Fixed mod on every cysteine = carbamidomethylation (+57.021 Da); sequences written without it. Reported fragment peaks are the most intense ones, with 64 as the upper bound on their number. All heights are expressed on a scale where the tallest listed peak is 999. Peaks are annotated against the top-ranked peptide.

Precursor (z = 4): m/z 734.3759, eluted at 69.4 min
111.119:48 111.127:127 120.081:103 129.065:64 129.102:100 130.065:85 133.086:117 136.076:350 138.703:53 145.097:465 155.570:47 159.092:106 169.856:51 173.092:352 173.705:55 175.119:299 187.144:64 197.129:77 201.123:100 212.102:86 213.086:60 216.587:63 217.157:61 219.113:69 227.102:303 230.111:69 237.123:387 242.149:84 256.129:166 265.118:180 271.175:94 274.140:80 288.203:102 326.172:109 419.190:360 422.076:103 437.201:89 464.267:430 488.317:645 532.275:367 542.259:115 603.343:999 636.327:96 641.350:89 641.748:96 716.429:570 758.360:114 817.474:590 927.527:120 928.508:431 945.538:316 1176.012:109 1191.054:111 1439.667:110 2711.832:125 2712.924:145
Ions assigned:
175.119  y_1+ +R
288.203  y_2+ +L
488.317  y_4+ +SL
603.343  y_5+ +D
716.429  y_6+ +I
817.474  y_7+ +T
945.538  y_8+ +Q
173.092  b_2+ +TA
274.140  b_3+ +T
437.201  b_4+ +Y
271.175  y_2-NH3+
927.527  y_8-H2O+
928.508  y_8-NH3+
464.267  y_8-H2O++
256.129  b_3-H2O+
419.190  b_4-H2O+
532.275  b_5-H2O+
758.360  b_7-H2O+
145.097  a_2+
201.123  internal SL
212.102  internal QT-H2O
227.102  internal PE
230.111  internal QT
237.123  internal TY-CO
242.149  internal QI
265.118  internal TY
326.172  internal PEV
136.076  immonium Y
159.092  immonium W
Top candidate: TATYLPEVAKEQDWDQIQTIDSLLR picked at isotope +1
Match confidence: 90%
Chemical formula: C130H205N33O44
Theoretical neutral mass: 2932.4818 Da
Share of listed intensity explained: 78%
Bonds covered: 10 of 24
From protein: AMMECR1-like protein (AMMECR1L, Q6DCA0)
Residues: 230-254
Residues the ladder does not order: T1-A2, L5-I17, S22-L23

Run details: Origin (species): Homo sapiens. The proteins had been digested by trypsin. The data were collected using HCD fragmentation.